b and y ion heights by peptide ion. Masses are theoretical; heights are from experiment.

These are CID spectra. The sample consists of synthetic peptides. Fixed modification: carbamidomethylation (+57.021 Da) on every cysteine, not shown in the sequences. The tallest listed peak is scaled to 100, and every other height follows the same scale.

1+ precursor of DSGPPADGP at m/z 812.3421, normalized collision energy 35
mass=260.088;height=1 <b3>,
mass=288.119;height=1 <y3>,
mass=357.140;height=1 <b4>,
mass=454.193;height=2 <b5>,
mass=456.209;height=7 <y5>,
mass=525.230;height=38 <b6>,
mass=553.262;height=57 <y6>,
mass=610.283;height=54 <y7>,
mass=640.257;height=100 <b7>,
mass=697.279;height=64 <b8>,
mass=697.315;height=64 <y8>

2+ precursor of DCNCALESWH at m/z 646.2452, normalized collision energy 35
mass=276.065;height=22 <b2>,
mass=336.161;height=2 <y5 2+>,
mass=342.156;height=11 <y2>,
mass=390.108;height=13 <b3>,
mass=429.188;height=80 <y3>,
mass=508.716;height=6 <y8 2+>,
mass=550.138;height=30 <b4>,
mass=558.231;height=100 <y4>,
mass=588.732;height=48 <y9 2+>,
mass=621.176;height=38 <b5>,
mass=671.315;height=59 <y5>,
mass=734.260;height=43 <b6>,
mass=742.352;height=52 <y6>,
mass=863.302;height=43 <b7>,
mass=902.383;height=36 <y7>,
mass=950.334;height=6 <b8>,
mass=1016.425;height=54 <y8>,
mass=1136.414;height=12 <b9>,
mass=1176.456;height=1 <y9>

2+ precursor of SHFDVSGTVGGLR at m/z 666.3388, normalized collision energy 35
mass=225.098;height=27 <b2>,
mass=288.203;height=2 <y2>,
mass=330.195;height=1 <y7 2+>,
mass=337.151;height=2 <b6 2+>,
mass=345.224;height=4 <y3>,
mass=365.661;height=2 <b7 2+>,
mass=372.167;height=23 <b3>,
mass=373.711;height=2 <y8 2+>,
mass=402.246;height=9 <y4>,
mass=416.185;height=1 <b8 2+>,
mass=423.246;height=1 <y9 2+>,
mass=480.759;height=1 <y10 2+>,
mass=487.194;height=19 <b4>,
mass=494.230;height=1 <b10 2+>,
mass=501.314;height=13 <y5>,
mass=522.741;height=2 <b11 2+>,
mass=554.293;height=2 <y11 2+>,
mass=579.283;height=3 <b12 2+>,
mass=586.262;height=40 <b5>,
mass=602.362;height=10 <y6>,
mass=622.823;height=17 <y12 2+>,
mass=659.383;height=27 <y7>,
mass=673.294;height=4 <b6>,
mass=730.315;height=6 <b7>,
mass=746.416;height=68 <y8>,
mass=831.363;height=3 <b8>,
mass=845.484;height=21 <y9>,
mass=930.432;height=5 <b9>,
mass=960.511;height=51 <y10>,
mass=987.453;height=5 <b10>,
mass=1044.474;height=2 <b11>,
mass=1107.579;height=100 <y11>,
mass=1157.559;height=4 <b12>,
mass=1244.638;height=1 <y12>

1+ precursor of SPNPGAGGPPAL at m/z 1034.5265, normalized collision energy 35
mass=300.192;height=1 <y3>,
mass=397.245;height=28 <y4>,
mass=453.209;height=1 <b5>,
mass=454.266;height=2 <y5>,
mass=511.287;height=3 <y6>,
mass=524.246;height=6 <b6>,
mass=581.268;height=5 <b7>,
mass=582.325;height=4 <y7>,
mass=638.289;height=13 <b8>,
mass=639.346;height=4 <y8>,
mass=736.399;height=100 <y9>,
mass=832.395;height=4 <b10>,
mass=850.442;height=32 <y10>,
mass=903.432;height=18 <b11>,
mass=947.495;height=2 <y11>

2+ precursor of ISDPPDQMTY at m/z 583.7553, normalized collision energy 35
mass=182.081;height=69 <y1>,
mass=201.123;height=44 <b2>,
mass=283.129;height=9 <y2>,
mass=316.150;height=15 <b3>,
mass=413.203;height=42 <b4>,
mass=414.169;height=25 <y3>,
mass=510.256;height=42 <b5>,
mass=542.228;height=14 <y4>,
mass=625.283;height=10 <b6>,
mass=657.255;height=5 <y5>,
mass=753.341;height=73 <b7>,
mass=754.308;height=55 <y6>,
mass=851.360;height=49 <y7>,
mass=884.382;height=5 <b8>,
mass=966.387;height=80 <y8>,
mass=985.430;height=100 <b9>

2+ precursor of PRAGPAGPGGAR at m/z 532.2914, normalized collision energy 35
mass=175.119;height=13 <y1>,
mass=246.156;height=1 <y2>,
mass=254.161;height=13 <b2>,
mass=257.640;height=6 <y6 2+>,
mass=275.658;height=5 <b6 2+>,
mass=303.178;height=1 <y3>,
mass=325.198;height=5 <b3>,
mass=341.685;height=1 <y8 2+>,
mass=352.696;height=3 <b8 2+>,
mass=360.199;height=1 <y4>,
mass=370.196;height=1 <y9 2+>,
mass=381.206;height=10 <b9 2+>,
mass=382.220;height=3 <b4>,
mass=409.717;height=4 <b10 2+>,
mass=457.252;height=9 <y5>,
mass=479.272;height=2 <b5>,
mass=483.765;height=14 <y11 2+>,
mass=514.273;height=100 <y6>,
mass=550.310;height=15 <b6>,
mass=585.310;height=3 <y7>,
mass=607.331;height=17 <b7>,
mass=682.363;height=18 <y8>,
mass=704.384;height=5 <b8>,
mass=739.385;height=13 <y9>,
mass=761.405;height=4 <b9>,
mass=810.422;height=49 <y10>,
mass=818.427;height=4 <b10>,
mass=889.464;height=15 <b11>

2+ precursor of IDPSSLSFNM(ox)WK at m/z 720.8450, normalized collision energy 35
mass=229.118;height=1 <b2>,
mass=326.171;height=1 <b3>,
mass=333.192;height=1 <y2>,
mass=413.203;height=1 <b4>,
mass=414.689;height=1 <y6 2+>,
mass=471.231;height=1 <y7 2+>,
mass=480.228;height=2 <y3>,
mass=500.235;height=2 <b5>,
mass=514.747;height=2 <y8 2+>,
mass=558.263;height=1 <y9 2+>,
mass=594.270;height=4 <y4>,
mass=606.790;height=100 <y10 2+>,
mass=613.319;height=7 <b6>,
mass=664.303;height=10 <y11 2+>,
mass=700.351;height=3 <b7>,
mass=741.339;height=5 <y5>,
mass=828.371;height=12 <y6>,
mass=847.420;height=2 <b8>,
mass=941.455;height=4 <y7>,
mass=961.463;height=1 <b9>,
mass=1028.487;height=3 <y8>,
mass=1108.498;height=2 <b10>,
mass=1115.519;height=3 <y9>,
mass=1212.572;height=3 <y10>,
mass=1294.577;height=2 <b11>,
mass=1327.599;height=1 <y11>

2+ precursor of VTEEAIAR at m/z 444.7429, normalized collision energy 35
mass=175.119;height=4 <y1>,
mass=201.123;height=28 <b2>,
mass=215.642;height=1 <y4 2+>,
mass=246.156;height=18 <y2>,
mass=280.164;height=1 <y5 2+>,
mass=330.166;height=3 <b3>,
mass=344.685;height=7 <y6 2+>,
mass=359.240;height=15 <y3>,
mass=395.209;height=13 <y7 2+>,
mass=430.277;height=19 <y4>,
mass=459.209;height=7 <b4>,
mass=530.246;height=7 <b5>,
mass=559.320;height=28 <y5>,
mass=643.330;height=6 <b6>,
mass=688.362;height=100 <y6>,
mass=714.367;height=3 <b7>,
mass=789.410;height=15 <y7>

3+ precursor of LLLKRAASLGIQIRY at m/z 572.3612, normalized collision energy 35
mass=169.595;height=1 <y2 2+>,
mass=182.081;height=2 <y1>,
mass=226.137;height=1 <y3 2+>,
mass=227.175;height=11 <b2>,
mass=290.166;height=1 <y4 2+>,
mass=338.182;height=5 <y2>,
mass=340.259;height=1 <b3>,
mass=346.708;height=2 <y5 2+>,
mass=348.250;height=1 <b6 2+>,
mass=375.219;height=3 <y6 2+>,
mass=383.769;height=3 <b7 2+>,
mass=427.285;height=5 <b8 2+>,
mass=431.761;height=2 <y7 2+>,
mass=451.266;height=13 <y3>,
mass=468.354;height=1 <b4>,
mass=475.277;height=9 <y8 2+>,
mass=483.827;height=8 <b9 2+>,
mass=512.337;height=34 <b10 2+>,
mass=546.314;height=4 <y10 2+>,
mass=579.325;height=29 <y4>,
mass=624.365;height=14 <y11 2+>,
mass=624.456;height=14 <b5>,
mass=632.909;height=5 <b12 2+>,
mass=688.412;height=25 <y12 2+>,
mass=689.451;height=25 <b13 2+>,
mass=692.409;height=12 <y5>,
mass=695.493;height=2 <b6>,
mass=744.954;height=100 <y13 2+>,
mass=749.430;height=43 <y6>,
mass=766.530;height=10 <b7>,
mass=767.501;height=10 <b14 2+>,
mass=801.496;height=9 <y14 2+>,
mass=853.562;height=3 <b8>,
mass=862.515;height=5 <y7>,
mass=949.547;height=6 <y8>,
mass=966.646;height=3 <b9>,
mass=1020.584;height=1 <y9>,
mass=1023.667;height=4 <b10>,
mass=1091.621;height=1 <y10>,
mass=1136.751;height=1 <b11>,
mass=1247.722;height=1 <y11>,
mass=1264.810;height=1 <b12>

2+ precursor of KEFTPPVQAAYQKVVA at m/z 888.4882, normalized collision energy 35
mass=258.145;height=1 <b2>,
mass=288.192;height=1 <y3>,
mass=405.213;height=1 <b3>,
mass=416.287;height=2 <y4>,
mass=425.245;height=1 <y8 2+>,
mass=464.250;height=1 <b8 2+>,
mass=489.274;height=2 <y9 2+>,
mass=499.769;height=1 <b9 2+>,
mass=506.261;height=11 <b4>,
mass=535.287;height=1 <b10 2+>,
mass=544.345;height=1 <y5>,
mass=587.335;height=1 <y11 2+>,
mass=603.314;height=1 <b5>,
mass=616.819;height=1 <b11 2+>,
mass=635.861;height=3 <y12 2+>,
mass=680.848;height=1 <b12 2+>,
mass=686.385;height=1 <y13 2+>,
mass=700.366;height=1 <b6>,
mass=707.409;height=2 <y6>,
mass=744.896;height=6 <b13 2+>,
mass=759.919;height=1 <y14 2+>,
mass=778.446;height=2 <y7>,
mass=794.430;height=92 <b14 2+>,
mass=799.435;height=7 <b7>,
mass=824.441;height=1 <y15 2+>,
mass=843.964;height=100 <b15 2+>,
mass=849.483;height=2 <y8>,
mass=927.493;height=4 <b8>,
mass=977.541;height=2 <y9>,
mass=998.531;height=5 <b9>,
mass=1069.568;height=8 <b10>,
mass=1076.610;height=1 <y10>,
mass=1173.663;height=2 <y11>,
mass=1232.631;height=8 <b11>,
mass=1270.715;height=24 <y12>,
mass=1360.690;height=12 <b12>,
mass=1371.763;height=2 <y13>,
mass=1488.785;height=2 <b13>,
mass=1518.832;height=2 <y14>,
mass=1587.853;height=1 <b14>,
mass=1647.874;height=1 <y15>

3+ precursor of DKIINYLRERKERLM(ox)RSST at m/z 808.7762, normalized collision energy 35
mass=244.129;height=2 <b2>,
mass=294.130;height=2 <y3>,
mass=299.137;height=1 <y5 2+>,
mass=357.213;height=5 <b3>,
mass=374.205;height=1 <b6 2+>,
mass=433.729;height=7 <y7 2+>,
mass=450.231;height=7 <y4>,
mass=470.297;height=6 <b4>,
mass=498.251;height=4 <y8 2+>,
mass=562.298;height=8 <y9 2+>,
mass=573.319;height=2 <b9 2+>,
mass=584.340;height=10 <b5>,
mass=597.266;height=3 <y5>,
mass=640.349;height=28 <y10 2+>,
mass=651.370;height=59 <b10 2+>,
mass=710.350;height=14 <y6>,
mass=715.417;height=66 <b11 2+>,
mass=747.404;height=21 <b6>,
mass=779.939;height=100 <b12 2+>,
mass=839.462;height=5 <y13 2+>,
mass=857.989;height=19 <b13 2+>,
mass=860.488;height=7 <b7>,
mass=866.451;height=19 <y7>,
mass=914.531;height=17 <b14 2+>,
mass=920.994;height=3 <y14 2+>,
mass=978.016;height=10 <y15 2+>,
mass=988.049;height=7 <b15 2+>,
mass=995.494;height=9 <y8>,
mass=1016.589;height=24 <b8>,
mass=1034.558;height=9 <y16 2+>,
mass=1109.615;height=2 <b17 2+>,
mass=1123.589;height=8 <y9>,
mass=1145.631;height=33 <b9>,
mass=1279.690;height=1 <y10>,
mass=1301.732;height=6 <b10>,
mass=1408.733;height=1 <y11>,
mass=1429.827;height=2 <b11>,
mass=1558.870;height=1 <b12>

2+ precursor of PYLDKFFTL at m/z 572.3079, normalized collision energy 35
mass=233.150;height=63 <y2>,
mass=261.123;height=37 <b2>,
mass=309.168;height=1 <b5 2+>,
mass=328.194;height=2 <y5 2+>,
mass=374.207;height=13 <b3>,
mass=380.218;height=3 <y3>,
mass=442.250;height=6 <y7 2+>,
mass=456.237;height=4 <b7 2+>,
mass=489.234;height=16 <b4>,
mass=506.761;height=34 <b8 2+>,
mass=527.286;height=5 <y4>,
mass=617.329;height=7 <b5>,
mass=655.381;height=10 <y5>,
mass=764.398;height=9 <b6>,
mass=770.408;height=34 <y6>,
mass=883.492;height=100 <y7>,
mass=911.466;height=24 <b7>,
mass=1012.514;height=9 <b8>,
mass=1046.556;height=17 <y8>

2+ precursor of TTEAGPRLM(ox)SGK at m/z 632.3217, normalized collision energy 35
mass=203.103;height=9 <b2>,
mass=204.134;height=6 <y2>,
mass=291.166;height=19 <y3>,
mass=332.145;height=10 <b3>,
mass=354.197;height=3 <y6 2+>,
mass=357.182;height=2 <b7 2+>,
mass=403.182;height=11 <b4>,
mass=431.234;height=9 <y8 2+>,
mass=438.202;height=8 <y4>,
mass=460.204;height=5 <b5>,
mass=466.753;height=100 <y9 2+>,
mass=487.242;height=11 <b9 2+>,
mass=530.758;height=5 <b10 2+>,
mass=531.274;height=61 <y10 2+>,
mass=551.286;height=13 <y5>,
mass=557.257;height=4 <b6>,
mass=559.269;height=10 <b11 2+>,
mass=581.798;height=19 <y11 2+>,
mass=707.387;height=3 <y6>,
mass=713.358;height=14 <b7>,
mass=804.440;height=45 <y7>,
mass=826.442;height=14 <b8>,
mass=861.461;height=70 <y8>,
mass=932.498;height=40 <y9>,
mass=973.477;height=37 <b9>,
mass=1060.509;height=15 <b10>,
mass=1061.541;height=31 <y10>,
mass=1117.531;height=31 <b11>,
mass=1162.589;height=1 <y11>

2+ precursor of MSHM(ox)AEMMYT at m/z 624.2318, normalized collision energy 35
mass=219.080;height=1 <b2>,
mass=283.129;height=11 <y2>,
mass=352.131;height=1 <b6 2+>,
mass=356.139;height=1 <b3>,
mass=414.169;height=2 <y3>,
mass=417.651;height=1 <b7 2+>,
mass=483.171;height=10 <b8 2+>,
mass=503.174;height=1 <b4>,
mass=515.196;height=2 <y8 2+>,
mass=545.210;height=4 <y4>,
mass=564.703;height=100 <b9 2+>,
mass=574.211;height=8 <b5>,
mass=674.252;height=1 <y5>,
mass=703.254;height=5 <b6>,
mass=745.290;height=2 <y6>,
mass=834.294;height=10 <b7>,
mass=892.325;height=1 <y7>,
mass=965.335;height=44 <b8>,
mass=1029.384;height=1 <y8>,
mass=1116.416;height=1 <y9>,
mass=1128.398;height=6 <b9>